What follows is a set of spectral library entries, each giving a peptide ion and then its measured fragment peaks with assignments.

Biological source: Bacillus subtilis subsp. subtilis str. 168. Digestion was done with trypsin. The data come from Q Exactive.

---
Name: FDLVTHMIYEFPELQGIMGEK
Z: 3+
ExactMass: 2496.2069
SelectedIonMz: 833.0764
m_z: [101.071, 102.055, 103.054, 104.053, 110.072, 120.081, 129.102, 130.086, 136.076, 147.113, 165.102, 187.071, 199.108, 217.098, 217.135, 219.149, 227.103, 229.118, 231.113, 235.107, 239.115, 242.150, 245.129, 263.103, 265.118, 276.134, 293.114, 333.177, 334.140, 340.187, 355.197, 370.155, 376.186, 464.217, 468.245, 483.238, 525.263, 577.298, 582.303, 630.347, 634.324, 638.356, 644.359, 695.357, 713.367, 729.415, 745.355, 762.381, 769.393, 775.340, 844.401, 875.469, 926.440, 940.456, 948.506, 957.485, 987.484, 1004.505, 1101.559, 1120.558, 1221.574, 1248.619, 1249.591, 1396.655]
int: [3, 5, 4, 2, 2, 100, 5, 3, 19, 8, 2, 2, 12, 2, 2, 2, 24, 2, 2, 4, 2, 2, 2, 9, 3, 3, 8, 7, 1, 6, 1, 2, 2, 11, 4, 2, 2, 3, 2, 11, 15, 2, 5, 2, 5, 2, 6, 7, 2, 3, 15, 17, 3, 4, 2, 17, 2, 9, 52, 5, 2, 3, 25, 8]
ann: ["imm. Q", "imm. E", null, "imm. M", "imm. H", "imm. F", "y1-H2O", "y1-NH3", "imm. Y", "y1", null, "int. GE", "int. PE-CO", null, "int. MI-CO", null, "int. PE", "int. DL", null, "a2", "int. TH", "int. LQ", "int. MI", "b2", "int. YE-CO", null, "int. YE", "y3", null, "int. PEL", null, "int. THM", "b3", "y4", "int. PELQ", "int. THMI", "int. PELQG", "y5", null, null, "y6", null, null, "b6-H2O", "b6", null, "y7-NH3", "y7", null, null, "b7", "y8", null, null, null, "b8", "y9-NH3", "y9", "y10", "b9", null, "y11", "b10", "b11"]
Probability correct: 0.99

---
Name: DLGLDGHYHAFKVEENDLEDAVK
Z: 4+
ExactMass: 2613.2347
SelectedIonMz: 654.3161
m_z: [110.072, 129.102, 130.087, 138.092, 141.103, 143.118, 147.113, 155.118, 156.102, 157.134, 159.077, 171.113, 183.113, 187.072, 201.124, 210.582, 229.119, 243.134, 246.181, 254.150, 258.145, 275.169, 286.140, 298.141, 300.156, 317.218, 367.235, 429.199, 432.244, 480.221, 485.309, 506.211, 561.288, 605.284, 613.312, 643.285, 674.370, 768.343, 780.348, 851.388, 881.427, 903.440, 940.549, 953.966, 998.449, 1010.468, 1032.488, 1123.589, 1126.549, 1161.534, 1162.523, 1260.603, 1354.659, 1388.702, 1606.804, 1712.770, 1743.855, 1907.910, 2069.922, 2101.000, 2216.029, 2329.117, 2368.134, 2386.135]
int: [3, 14, 8, 13, 5, 8, 15, 2, 4, 4, 4, 3, 6, 7, 100, 3, 15, 6, 4, 2, 3, 4, 8, 2, 6, 5, 3, 5, 3, 3, 17, 3, 3, 3, 3, 3, 4, 10, 3, 2, 10, 4, 7, 3, 4, 8, 5, 2, 8, 6, 3, 4, 3, 3, 2, 4, 5, 3, 4, 4, 14, 2, 4, 39]
ann: ["imm. H", "y1-H2O", "y1-NH3", null, null, "int. LG-CO", "y1", null, null, null, "int. DA-CO", "int. LG", null, "int. DA", "a2", null, "b2", "int. LE", "y2", null, "a3", null, "b3", null, null, "y3", null, "int. LEDA", "y4", null, null, null, "y5", null, null, null, "y6", null, null, null, null, "y8", null, "y16 2+", null, null, "y9", null, null, "y10", null, "y11", "b12", "y12", "y14", null, "y15", null, null, "y18", "y19", "y20", "y21-H2O", "y21"]
Probability correct: 0.99